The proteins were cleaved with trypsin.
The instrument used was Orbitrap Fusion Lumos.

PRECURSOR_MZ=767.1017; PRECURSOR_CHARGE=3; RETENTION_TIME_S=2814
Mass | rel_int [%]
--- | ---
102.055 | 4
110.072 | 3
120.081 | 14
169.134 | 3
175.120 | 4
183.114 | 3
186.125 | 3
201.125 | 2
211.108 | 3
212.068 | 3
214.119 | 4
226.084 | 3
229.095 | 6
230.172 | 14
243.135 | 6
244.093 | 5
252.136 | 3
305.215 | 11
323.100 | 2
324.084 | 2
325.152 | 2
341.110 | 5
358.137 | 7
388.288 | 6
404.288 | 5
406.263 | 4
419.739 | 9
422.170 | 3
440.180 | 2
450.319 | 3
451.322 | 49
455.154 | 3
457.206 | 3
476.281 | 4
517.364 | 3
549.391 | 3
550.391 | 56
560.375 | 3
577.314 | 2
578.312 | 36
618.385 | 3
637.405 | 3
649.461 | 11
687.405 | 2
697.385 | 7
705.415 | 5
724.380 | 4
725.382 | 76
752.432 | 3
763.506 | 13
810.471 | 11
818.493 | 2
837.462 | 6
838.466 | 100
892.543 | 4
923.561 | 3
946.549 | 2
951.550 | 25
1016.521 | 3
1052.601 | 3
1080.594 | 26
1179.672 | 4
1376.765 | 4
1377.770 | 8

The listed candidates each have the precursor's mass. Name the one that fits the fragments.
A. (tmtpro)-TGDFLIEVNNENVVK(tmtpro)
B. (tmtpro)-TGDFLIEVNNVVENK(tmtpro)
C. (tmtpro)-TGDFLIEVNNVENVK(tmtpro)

Chosen: A ((tmtpro)-TGDFLIEVNNENVVK(tmtpro)). Matched b and y ions: 12 for A, 9 for B and 10 for C.

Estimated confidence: 0.99
Annotated peaks:
102.055 imm E
120.081 imm F
186.125 int. VN-CO
214.119 int. VN
226.084 int. NE-H2O
229.095 int. NN
243.135 int. IE
244.093 int. NE
305.215 tag ion
358.137 int. NNE
406.263 b(1)
451.322 y(1)
457.206 int. EVNN
550.391 y(2)
578.312 b(3)
649.461 y(3)
697.385 a(4)
725.382 b(4)
763.506 y(4)
810.471 a(5)
838.466 b(5)
892.543 y(5)
923.561 a(6)
951.550 b(6)
1052.601 a(7)
1080.594 b(7)
1179.672 b(8)
Probable co-eluting peptide: (tmtpro)-VVDSLQLTGTK(tmtpro)PVATPVDWK(tmtpro)/4 at m/z 767.46, with b(3) 618.385, y(2) 637.405, b(4) 705.415, y(3) 752.432, b(5) 818.493